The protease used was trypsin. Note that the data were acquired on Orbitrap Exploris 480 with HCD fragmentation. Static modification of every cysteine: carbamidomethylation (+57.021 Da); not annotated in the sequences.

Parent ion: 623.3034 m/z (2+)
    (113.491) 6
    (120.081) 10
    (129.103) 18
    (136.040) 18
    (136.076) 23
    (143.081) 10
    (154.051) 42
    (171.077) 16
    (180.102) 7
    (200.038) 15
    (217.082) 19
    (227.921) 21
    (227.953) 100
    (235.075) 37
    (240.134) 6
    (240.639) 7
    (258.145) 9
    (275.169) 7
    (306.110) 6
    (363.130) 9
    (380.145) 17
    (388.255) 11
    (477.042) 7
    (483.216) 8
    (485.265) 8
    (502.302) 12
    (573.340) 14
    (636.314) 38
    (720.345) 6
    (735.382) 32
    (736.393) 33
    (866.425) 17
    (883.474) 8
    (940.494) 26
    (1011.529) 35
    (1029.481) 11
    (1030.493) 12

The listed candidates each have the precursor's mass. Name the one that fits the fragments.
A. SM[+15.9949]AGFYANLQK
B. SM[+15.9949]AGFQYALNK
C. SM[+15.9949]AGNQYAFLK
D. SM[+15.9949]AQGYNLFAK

Choose A, SM[+15.9949]AGFYANLQK. b and y ion matches: 11 for A, 7 for B, 6 for C and 4 for D.

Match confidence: confident, 99%
Assignments:
m/z 120.081: imm. F
m/z 129.103: y1-H2O+
m/z 136.076: imm. Y
m/z 171.077: b2-CH4SO+
m/z 235.075: b2+
m/z 258.145: y2-NH3+
m/z 275.169: y2+
m/z 306.110: b3+
m/z 363.130: b4+
m/z 388.255: y3+
m/z 485.265: y4-NH3+
m/z 502.302: y4+
m/z 573.340: y5+
m/z 736.393: y6+
m/z 866.425: y7-NH3+
m/z 883.474: y7+
m/z 940.494: y8+
m/z 1011.529: y9+